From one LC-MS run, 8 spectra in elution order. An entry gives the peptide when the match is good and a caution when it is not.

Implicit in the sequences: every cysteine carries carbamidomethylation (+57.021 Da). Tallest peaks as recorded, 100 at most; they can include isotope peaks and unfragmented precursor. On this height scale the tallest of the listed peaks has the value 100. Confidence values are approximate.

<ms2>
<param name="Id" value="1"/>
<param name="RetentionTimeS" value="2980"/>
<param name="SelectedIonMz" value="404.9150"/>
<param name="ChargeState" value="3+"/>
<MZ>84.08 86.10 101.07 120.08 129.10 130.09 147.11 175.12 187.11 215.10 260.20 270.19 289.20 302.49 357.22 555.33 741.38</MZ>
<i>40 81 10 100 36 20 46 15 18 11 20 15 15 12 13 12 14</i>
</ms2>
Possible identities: {"LREVGADVLLK": "99%"}
Mods: none
Chemical formula: C54H97N15O16
Error: -0.5 ppm
Backbone bonds with an ion: 5 of 10
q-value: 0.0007
Observed mass: 1211.723 Da
Peak identities: 86.10 (imm L/I), 147.11 (y1), 84.08 (imm K-NH3), 129.10 (y1-H2O), 260.20 (y2), 130.09 (y1-NH3), 187.11 (internal DV-CO), 270.19 (b2), 741.38 (b7), 555.33 (b5), 215.10 (internal DV)

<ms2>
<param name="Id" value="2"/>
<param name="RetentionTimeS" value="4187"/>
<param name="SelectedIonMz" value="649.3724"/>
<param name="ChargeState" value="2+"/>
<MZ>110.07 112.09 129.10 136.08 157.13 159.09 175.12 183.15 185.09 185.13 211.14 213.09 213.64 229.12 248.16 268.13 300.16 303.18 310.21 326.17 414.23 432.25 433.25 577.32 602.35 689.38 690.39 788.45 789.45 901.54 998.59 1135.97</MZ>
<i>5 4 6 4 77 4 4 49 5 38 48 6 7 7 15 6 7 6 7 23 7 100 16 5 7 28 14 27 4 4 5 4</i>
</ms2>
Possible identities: {"ALDPLVSGIPSTK": "99%"}
Mods: none
Chemical formula: C58H100N14O19
Error: +1.0 ppm
Backbone bonds with an ion: 8 of 12
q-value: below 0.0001
Observed mass: 1296.730 Da
Peak identities: 432.25 (y4), 157.13 (a2), 183.15 (internal PL-CO), 211.14 (internal PL), 185.13 (b2), 689.38 (y7), 788.45 (y8), 326.17 (internal LDP), 433.25 (y4 isotope), 248.16 (y2), 414.23 (y4-H2O), 300.16 (b3), 229.12 (internal LD), 602.35 (y6), 310.21 (internal PLV), 213.09 (internal DP), 129.10 (y1-H2O), 998.59 (y10), 185.09 (internal PS), 901.54 (y9), 789.45 (y8 isotope)

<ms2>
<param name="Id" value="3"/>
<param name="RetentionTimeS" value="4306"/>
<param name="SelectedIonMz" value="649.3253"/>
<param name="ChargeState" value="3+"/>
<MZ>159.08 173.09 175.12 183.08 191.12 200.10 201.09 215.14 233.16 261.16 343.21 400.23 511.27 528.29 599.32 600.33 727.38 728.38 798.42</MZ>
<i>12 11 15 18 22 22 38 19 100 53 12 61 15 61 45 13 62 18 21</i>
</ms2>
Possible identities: {"FLAELEASESAAQAQGPRA": "90%"}
Mods: none
Chemical formula: C83H132N24O30
Error: -0.0 ppm
Backbone bonds with an ion: 7 of 18
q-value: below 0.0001
Observed mass: 1944.954 Da
Peak identities: 233.16 (a2), 727.38 (y7), 528.29 (y5), 400.23 (y4), 261.16 (b2), 599.32 (y6), 201.09 (internal AE), 200.10 (internal AQ), 798.42 (y8), 183.08 (internal AE-H2O), 728.38 (y7 isotope), 600.33 (y6 isotope), 159.08 (internal AS), 343.21 (y3), 173.09 (internal AE-CO)

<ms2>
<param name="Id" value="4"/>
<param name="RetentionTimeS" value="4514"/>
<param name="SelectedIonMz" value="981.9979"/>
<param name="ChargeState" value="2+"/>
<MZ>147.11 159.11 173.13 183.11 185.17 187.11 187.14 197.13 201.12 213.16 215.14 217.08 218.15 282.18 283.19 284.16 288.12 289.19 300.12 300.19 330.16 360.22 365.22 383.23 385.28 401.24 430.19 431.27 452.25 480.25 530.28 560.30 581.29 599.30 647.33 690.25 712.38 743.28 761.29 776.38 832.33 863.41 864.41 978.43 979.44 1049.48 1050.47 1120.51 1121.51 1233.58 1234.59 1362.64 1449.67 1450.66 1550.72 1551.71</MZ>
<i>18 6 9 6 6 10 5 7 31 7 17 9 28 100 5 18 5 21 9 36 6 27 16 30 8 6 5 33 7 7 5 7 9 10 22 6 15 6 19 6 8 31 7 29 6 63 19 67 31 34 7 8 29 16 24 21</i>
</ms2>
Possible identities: {"LSVLTSELAADSESEAAAAK": "99%"}
Mods: none
Chemical formula: C82H139N21O34
Error: +1.0 ppm
Backbone bonds with an ion: 17 of 19
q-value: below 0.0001
Observed mass: 1961.981 Da
Peak identities: 282.18 (b3-H2O), 1120.51 (y12), 1049.48 (y11), 300.19 (b3), 1233.58 (y13), 201.12 (b2), 863.41 (y9), 1121.51 (y12 isotope), 1449.67 (y15), 978.43 (y10), 218.15 (y2), 360.22 (y4), 1550.72 (y16), 647.33 (y7), 1551.71 (y16 isotope), 289.19 (y3), 147.11 (y1), 215.14 (internal LT), 712.38 (b7-H2O), 187.11 (internal SV), 217.08 (internal SE), 173.13 (a2), 1362.64 (y14), 864.41 (y9 isotope), 213.16 (internal VL), 197.13 (internal LT-H2O), 560.30 (y6), 1234.59 (y13 isotope), 159.11 (internal SV-CO), 330.16 (internal SEL), 183.11 (b2-H2O), 401.24 (internal SVLT), 979.44 (y10 isotope), 185.17 (internal VL-CO), 776.38 (y8), 288.12 (internal SEA), 187.14 (internal LT-CO), 283.19 (b3-H2O isotope)

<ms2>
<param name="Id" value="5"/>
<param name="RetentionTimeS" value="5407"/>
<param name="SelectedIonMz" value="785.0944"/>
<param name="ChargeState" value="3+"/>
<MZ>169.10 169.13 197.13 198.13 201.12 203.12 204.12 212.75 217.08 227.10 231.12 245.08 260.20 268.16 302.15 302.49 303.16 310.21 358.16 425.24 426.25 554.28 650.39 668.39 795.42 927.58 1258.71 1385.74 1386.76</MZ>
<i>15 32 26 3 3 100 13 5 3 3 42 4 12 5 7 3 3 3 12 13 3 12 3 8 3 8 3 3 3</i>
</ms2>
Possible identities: {"MVAPVLDEIQSENPEKITVLK": "90%"}
Mods: none
Chemical formula: C104H177N25O34S
Error: +0.1 ppm
Backbone bonds with an ion: 5 of 20
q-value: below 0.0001
Observed mass: 2352.261 Da
Peak identities: 203.12 (a2), 231.12 (b2), 169.13 (internal PV-CO), 197.13 (internal PV), 169.10 (internal AP), 425.24 (internal PVLD), 204.12 (a2 isotope), 358.16 (internal LDE), 260.20 (y2), 554.28 (internal PVLDE), 927.58 (y8), 668.39 (internal PEKITV), 302.15 (b3), 268.16 (internal VAP), 245.08 (internal DE), 1385.74 (y12), 198.13 (internal PV isotope), 303.16 (b3 isotope), 310.21 (internal PVL), 201.12 (internal TV)

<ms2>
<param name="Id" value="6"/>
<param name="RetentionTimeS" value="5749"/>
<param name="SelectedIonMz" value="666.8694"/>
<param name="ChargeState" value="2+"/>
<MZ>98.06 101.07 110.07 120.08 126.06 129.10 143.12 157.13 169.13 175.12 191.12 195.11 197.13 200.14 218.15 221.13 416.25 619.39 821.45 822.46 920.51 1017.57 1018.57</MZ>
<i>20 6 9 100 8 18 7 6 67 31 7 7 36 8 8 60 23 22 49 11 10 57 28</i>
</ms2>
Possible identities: {"FAPPVSDFALLR": "90%"}
Mods: none
Chemical formula: C64H97N15O16
Error: +0.4 ppm
Backbone bonds with an ion: 5 of 11
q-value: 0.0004
Observed mass: 1331.724 Da
Peak identities: 120.08 (imm F), 169.13 (internal PV-CO), 1017.57 (y9), 821.45 (y7), 197.13 (internal PV), 175.12 (y1), 1018.57 (y9 isotope), 619.39 (y5), 822.46 (y7 isotope), 920.51 (y8), 195.11 (internal PP), 191.12 (a2)

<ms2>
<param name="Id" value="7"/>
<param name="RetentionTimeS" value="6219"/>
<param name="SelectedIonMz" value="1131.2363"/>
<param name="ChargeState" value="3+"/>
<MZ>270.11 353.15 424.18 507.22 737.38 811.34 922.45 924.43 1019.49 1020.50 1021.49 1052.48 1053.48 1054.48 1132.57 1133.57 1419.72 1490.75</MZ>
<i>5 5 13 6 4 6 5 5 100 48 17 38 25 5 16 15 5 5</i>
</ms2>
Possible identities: {"MANLDHEIQPGPGDTVILASSLIPGNENAVYR": "60%"}
Observed mass: 3390.687 Da
Peak identities: 1019.49 (y9), 1020.50 (y9 isotope), 1052.48 (b9), 1053.48 (b9 isotope), 424.18 (internal PGPGD), 811.34 (b7), 1419.72 (y13), 1490.75 (y14), 270.11 (internal PGD), 1054.48 (b9 2nd isotope), 924.43 (b8), 737.38 (y14-NH3²⁺)

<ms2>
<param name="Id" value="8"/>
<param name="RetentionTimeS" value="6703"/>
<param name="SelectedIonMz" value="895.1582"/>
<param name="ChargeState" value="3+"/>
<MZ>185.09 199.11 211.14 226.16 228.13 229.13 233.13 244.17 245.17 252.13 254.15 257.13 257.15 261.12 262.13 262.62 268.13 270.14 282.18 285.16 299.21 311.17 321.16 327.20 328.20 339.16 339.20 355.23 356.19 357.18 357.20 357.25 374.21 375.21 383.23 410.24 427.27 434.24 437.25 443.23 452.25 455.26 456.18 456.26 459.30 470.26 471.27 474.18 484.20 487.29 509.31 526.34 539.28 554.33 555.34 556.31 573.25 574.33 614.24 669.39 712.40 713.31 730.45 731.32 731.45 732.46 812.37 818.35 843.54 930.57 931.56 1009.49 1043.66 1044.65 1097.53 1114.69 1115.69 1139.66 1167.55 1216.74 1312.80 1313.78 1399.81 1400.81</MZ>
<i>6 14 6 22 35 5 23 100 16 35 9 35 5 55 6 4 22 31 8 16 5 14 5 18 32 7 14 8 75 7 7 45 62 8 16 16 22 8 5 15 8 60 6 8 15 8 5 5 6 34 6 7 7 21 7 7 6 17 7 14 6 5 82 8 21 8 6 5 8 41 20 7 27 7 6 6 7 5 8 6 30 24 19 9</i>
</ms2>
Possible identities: {"GAVGAVVGTEDASAVSPTALSLPYILPK": "99%"}
Mods: none
Chemical formula: C121H199N29O39
Error: +1.8 ppm
Backbone bonds with an ion: 15 of 27
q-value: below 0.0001
Observed mass: 2682.453 Da
Peak identities: 244.17 (y2), 730.45 (y6), 356.19 (b5), 374.21 (internal LPY), 455.26 (b6), 261.12 (internal PY), 357.25 (y3), 930.57 (y8), 252.13 (internal PTA-H2O), 228.13 (b3), 487.29 (internal LPYI), 328.20 (a5), 270.14 (internal PTA), 1312.80 (y12), 1043.66 (y9), 233.13 (internal PY-CO), 226.16 (y2-H2O), 427.27 (a6), 554.33 (b7), 731.45 (y6 isotope), 931.56 (y8 isotope), 1399.81 (y13), 327.20 (internal VGAV), 245.17 (y2 isotope), 285.16 (b4), 383.23 (internal PTAL), 199.11 (internal PT), 1400.81 (y13 isotope), 843.54 (y7), 470.26 (internal PTALS), 456.26 (b6 isotope), 732.46 (y6 2nd isotope), 375.21 (internal LPY isotope), 1167.55 (b14-H2O), 526.34 (a7), 1009.49 (b12-H2O), 1115.69 (y10 isotope), 357.20 (b5 isotope), 555.34 (b7 isotope), 185.09 (internal SP), 262.13 (internal PY isotope), 1114.69 (y10), 211.14 (internal LP), 712.40 (b9), 437.25 (b6-H2O), 471.27 (internal PTALS isotope)

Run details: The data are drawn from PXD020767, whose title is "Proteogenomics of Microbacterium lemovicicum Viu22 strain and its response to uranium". Taxon: Microbacterium sp. LEw-1055. Experimental condition: strain: Viu22. The enzyme used for digestion was trypsin. The mass spectrometer was Q Exactive HF.